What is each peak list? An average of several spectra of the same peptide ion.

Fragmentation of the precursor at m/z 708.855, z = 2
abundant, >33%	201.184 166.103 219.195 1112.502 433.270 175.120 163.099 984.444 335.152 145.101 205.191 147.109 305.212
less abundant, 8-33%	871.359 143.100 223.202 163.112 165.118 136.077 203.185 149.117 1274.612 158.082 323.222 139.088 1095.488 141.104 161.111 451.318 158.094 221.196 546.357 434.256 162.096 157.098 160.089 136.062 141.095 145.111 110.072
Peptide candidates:
- [iTRAQ8plex]-QLANC[Carbamidomethyl]YMGR 0.90
Modified residues: an iTRAQ 8-plex tag on the N-terminus and carbamidomethylation on C5 | Intensity explained: 22% | Bond coverage: 3 of 8 | Source protein: Fructose-bisphosphate aldolase class 1 (fbaB, P0A991) | Residues the ladder does not order: A3-G8
Interpreted peaks: 175.12 = y1, 871.36 = y7, 984.44 = y8, 433.27 = b1, 546.36 = b2, 158.09 = y1-NH3, 136.08 = Y immonium, 305.21 = tag ion

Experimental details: Biological source: Escherichia coli. MS2 fragmentation method: HCD.